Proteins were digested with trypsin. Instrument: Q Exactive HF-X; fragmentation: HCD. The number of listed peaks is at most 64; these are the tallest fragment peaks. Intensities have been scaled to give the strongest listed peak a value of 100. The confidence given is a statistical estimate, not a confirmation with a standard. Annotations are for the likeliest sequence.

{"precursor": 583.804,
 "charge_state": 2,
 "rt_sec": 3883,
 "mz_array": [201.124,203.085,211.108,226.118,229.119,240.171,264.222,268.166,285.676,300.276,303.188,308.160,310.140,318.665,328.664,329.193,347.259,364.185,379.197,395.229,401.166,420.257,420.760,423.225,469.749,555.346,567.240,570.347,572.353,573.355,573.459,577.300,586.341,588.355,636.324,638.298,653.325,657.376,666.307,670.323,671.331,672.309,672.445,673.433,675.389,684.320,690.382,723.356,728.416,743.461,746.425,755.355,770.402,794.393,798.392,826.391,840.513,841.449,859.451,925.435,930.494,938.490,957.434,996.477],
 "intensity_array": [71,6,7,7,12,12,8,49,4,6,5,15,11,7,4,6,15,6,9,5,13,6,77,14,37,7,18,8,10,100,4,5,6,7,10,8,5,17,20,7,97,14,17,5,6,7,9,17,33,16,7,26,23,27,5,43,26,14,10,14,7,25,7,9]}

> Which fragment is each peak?
y_2 +LK[Label:2H(4)] at 264.222, y_5 +PET[Phospho] at 671.331, y_6 +V at 770.402, y_8 +PA at 938.490, y_8 2+ at 469.749, b_2 +EV at 229.119, y_3-H3PO4 at 347.259, y_5-H3PO4 at 573.355, y_5-H2O at 653.325, y_7-H3PO4 at 743.461, y_8-H3PO4 at 840.513, y_8-H3PO4 2+ at 420.760, b_2-H2O at 211.108, b_3-H2O at 308.160, b_4-H2O at 379.197, a_2 at 201.124, int(VPA) at 268.166

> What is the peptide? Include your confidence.
EVPAVPET[Phospho]LK[Label:2H(4)] (very high, 99%)

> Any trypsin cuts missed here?
No missed cleavages.

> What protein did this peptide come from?
Large ribosomal subunit protein uL30 (RPL7, P18124), residues 10 to 19.